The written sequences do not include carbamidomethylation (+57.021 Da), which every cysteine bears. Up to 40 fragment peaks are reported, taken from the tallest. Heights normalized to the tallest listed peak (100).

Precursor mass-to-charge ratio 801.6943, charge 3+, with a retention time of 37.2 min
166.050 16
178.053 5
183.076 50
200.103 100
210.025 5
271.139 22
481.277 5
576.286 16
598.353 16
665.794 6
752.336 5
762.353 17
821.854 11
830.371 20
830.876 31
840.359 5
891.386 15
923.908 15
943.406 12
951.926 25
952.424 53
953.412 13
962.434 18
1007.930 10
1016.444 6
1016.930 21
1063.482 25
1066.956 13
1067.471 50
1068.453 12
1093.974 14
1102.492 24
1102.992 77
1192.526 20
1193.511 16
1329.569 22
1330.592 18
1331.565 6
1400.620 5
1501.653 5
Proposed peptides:
- AQATEGWGTTAHETAEGESWAGR	99%
Explained intensity: 65%
Cleavages seen: 14 of 22
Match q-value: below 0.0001
Protein's organism: Amycolatopsis mediterranei
Precursor neutral mass: 2402.061 Da
Order not shown by the fragments: A1-Q2, G6-W7, G8-T9, G17-E18, S19-R23
Labelled peaks: 183.076: b2-NH3; 200.103: b2; 271.139: b3; 576.286: y5; 762.353: y7; 821.854: y16-NH3²⁺; 830.371: y16²⁺; 830.876: y16²⁺ iso1; 891.386: y8; 943.406: y18-NH3²⁺; 951.926: y18²⁺; 952.424: y18²⁺ iso1; 962.434: y9; 1007.930: y19-NH3²⁺; 1016.444: y19²⁺; 1063.482: y10; 1066.956: y20²⁺; 1093.974: y21-NH3²⁺; 1102.492: y21²⁺; 1192.526: y11; 1329.569: y12; 1400.620: y13; 1501.653: y14

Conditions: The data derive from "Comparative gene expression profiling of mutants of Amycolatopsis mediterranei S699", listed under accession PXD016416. The biological material was derived from Amycolatopsis mediterranei S699. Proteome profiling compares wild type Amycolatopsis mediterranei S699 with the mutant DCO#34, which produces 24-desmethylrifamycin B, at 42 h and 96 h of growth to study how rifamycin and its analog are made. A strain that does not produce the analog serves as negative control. The protein sample was treated with trypsin for digestion. MS instrument: Q Exactive.